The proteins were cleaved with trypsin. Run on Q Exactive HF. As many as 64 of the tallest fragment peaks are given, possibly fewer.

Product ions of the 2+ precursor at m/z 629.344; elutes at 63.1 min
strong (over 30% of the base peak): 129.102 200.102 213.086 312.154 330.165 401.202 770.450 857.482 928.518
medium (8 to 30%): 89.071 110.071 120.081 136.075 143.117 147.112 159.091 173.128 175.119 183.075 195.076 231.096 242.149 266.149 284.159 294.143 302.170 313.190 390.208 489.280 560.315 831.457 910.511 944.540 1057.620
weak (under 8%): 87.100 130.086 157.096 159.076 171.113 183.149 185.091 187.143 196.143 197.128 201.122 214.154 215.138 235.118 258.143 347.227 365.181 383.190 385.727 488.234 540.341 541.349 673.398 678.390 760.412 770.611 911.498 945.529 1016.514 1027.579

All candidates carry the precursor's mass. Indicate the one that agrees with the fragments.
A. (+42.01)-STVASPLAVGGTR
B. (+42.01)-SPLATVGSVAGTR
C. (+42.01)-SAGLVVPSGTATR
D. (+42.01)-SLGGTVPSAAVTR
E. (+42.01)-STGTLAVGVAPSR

A. The b and y ion matches total 14 for A, 1 for B, 3 for C, 1 for D and 3 for E.

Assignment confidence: 0.99
Peak annotations: 175.119 [y1], 390.208 [y4], 489.280 [y5], 560.315 [y6], 673.398 [y7], 770.450 [y8], 385.727 [y8 2+], 857.482 [y9], 928.518 [y10], 1027.579 [y11], 231.096 [b2], 330.165 [b3], 401.202 [b4], 488.234 [b5], 910.511 [y10-H2O], 911.498 [y10-NH3], 213.086 [b2-H2O], 312.154 [b3-H2O], 383.190 [b4-H2O], 302.170 [a3], 129.102 [int(VG-CO)], 143.117 [int(VA-CO)], 157.096 [int(VG)], 159.076 [int(AS)], 171.113 [int(VA)], 173.128 [int(TV-CO)], 185.091 [int(SP)], 201.122 [int(TV)], 258.143 [int(VAS)]